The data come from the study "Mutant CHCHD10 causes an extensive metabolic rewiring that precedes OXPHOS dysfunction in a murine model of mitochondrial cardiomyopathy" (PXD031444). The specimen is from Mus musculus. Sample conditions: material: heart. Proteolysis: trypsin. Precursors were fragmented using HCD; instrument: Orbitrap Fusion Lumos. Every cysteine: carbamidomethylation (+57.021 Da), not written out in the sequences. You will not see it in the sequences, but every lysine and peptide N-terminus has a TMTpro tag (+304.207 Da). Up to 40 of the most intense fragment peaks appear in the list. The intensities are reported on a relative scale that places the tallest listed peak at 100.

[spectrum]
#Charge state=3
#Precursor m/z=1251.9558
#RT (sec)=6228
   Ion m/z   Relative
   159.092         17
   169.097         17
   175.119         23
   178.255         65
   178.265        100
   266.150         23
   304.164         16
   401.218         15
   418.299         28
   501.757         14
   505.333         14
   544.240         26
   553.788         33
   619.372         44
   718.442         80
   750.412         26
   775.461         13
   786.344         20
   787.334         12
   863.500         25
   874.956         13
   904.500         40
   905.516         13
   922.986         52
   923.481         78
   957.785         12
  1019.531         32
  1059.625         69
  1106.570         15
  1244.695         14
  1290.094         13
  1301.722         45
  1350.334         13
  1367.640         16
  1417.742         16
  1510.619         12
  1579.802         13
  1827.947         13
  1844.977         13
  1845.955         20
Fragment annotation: {"y1": 175.119, "y2": 304.164, "y6": 750.412, "y7": 863.500, "y9": 1059.625, "y11": 1244.695, "y12": 1301.722, "y14": 1579.802, "y17": 1844.977, "y17 2+": 922.986, "b1": 418.299, "b2": 505.333, "b3": 619.372, "b4": 718.442, "b5": 775.461, "b6": 904.500, "b7": 1019.531, "b8": 1106.570, "b10": 1367.640, "y17-NH3": 1827.947, "PA internal": 169.097, "PPA internal": 266.150, "PPAYD internal": 544.240, "immonium W": 159.092, "y17 2+ M+1": 923.481}
Top candidate: ISNVGEDSCTVQWEPPAYDGGQPVLGYILER (prob. 99%)
Modifications: only the fixed ones
Formula: C160[13C]7H254N40[15N]2O54S
Theoretical neutral mass: 3752.8317 Da
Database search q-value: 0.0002
Taxon: Mus musculus
Precursor neutral mass: 3752.846 Da
Stretches of unproven order: C9-T10, V11-E14, P15-A17, Y18-D19, G21-Q22, P23-V24, G26-L29